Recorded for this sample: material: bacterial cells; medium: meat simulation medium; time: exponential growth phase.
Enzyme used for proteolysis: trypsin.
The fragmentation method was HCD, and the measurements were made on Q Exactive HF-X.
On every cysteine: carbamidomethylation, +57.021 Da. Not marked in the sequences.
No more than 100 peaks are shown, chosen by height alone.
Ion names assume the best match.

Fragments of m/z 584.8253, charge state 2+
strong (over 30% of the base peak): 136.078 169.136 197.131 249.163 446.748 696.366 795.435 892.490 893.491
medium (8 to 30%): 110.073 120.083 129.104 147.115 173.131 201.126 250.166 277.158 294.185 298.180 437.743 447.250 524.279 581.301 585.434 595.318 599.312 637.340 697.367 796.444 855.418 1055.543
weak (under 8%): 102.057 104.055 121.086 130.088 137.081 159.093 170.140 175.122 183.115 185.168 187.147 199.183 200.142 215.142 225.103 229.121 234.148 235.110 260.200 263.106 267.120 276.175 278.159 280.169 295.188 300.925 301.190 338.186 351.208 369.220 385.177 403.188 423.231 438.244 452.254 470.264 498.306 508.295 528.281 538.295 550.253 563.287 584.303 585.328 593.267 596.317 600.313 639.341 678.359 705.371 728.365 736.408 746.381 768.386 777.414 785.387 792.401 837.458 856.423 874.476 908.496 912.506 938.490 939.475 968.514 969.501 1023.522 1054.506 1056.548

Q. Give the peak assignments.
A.
y(1) +K 147.12
y(2) +F 294.19
y(3) +E 423.23
y(4) +T 524.28
y(5) +A 595.32
y(6) +T 696.37
y(7) +V 795.44
y(8) +P 892.49
y(8)++ 446.75
y(9)++ +Y 528.28
b(2) +LY 277.16
y(1)-H2O 129.10
y(1)-NH3 130.09
y(2)-H2O 276.18
y(6)-H2O 678.36
y(8)-H2O 874.48
y(8)-H2O++ 437.74
a(2) 249.16
internal PV-CO 169.14
internal VT-CO 173.13
internal VT-H2O 183.12
internal PV 197.13
internal VT 201.13
internal PVT-H2O 280.17
internal PVT 298.18
internal PVTA 369.22
internal TATE 403.19
internal PVTAT 470.26
internal PVTATE 599.31
immonium E 102.06
immonium F 120.08
immonium Y 136.08
immonium F isotope 121.09
immonium Y isotope 137.08
internal PV-CO isotope 170.14
a(2) isotope 250.17
b(2) isotope 278.16
y(2) isotope 295.19
y(8)-H2O++ isotope 438.24
y(8)++ isotope 447.25
y(5) isotope 596.32
internal PVTATE isotope 600.31
y(6) isotope 697.37
y(7) isotope 796.44
y(8) isotope 893.49

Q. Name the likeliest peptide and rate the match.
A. LYPVTATEFK
Reliability: very high
Probable co-eluting peptide: FDATVEVAYR/2 at m/z 585.80, with y(1) 175.12, b(2) 263.11, y(2) 338.19, y(4) 508.30, y(5) 637.34, y(6) 736.41, y(7) 837.46, y(8) 908.50, y(9) 1023.52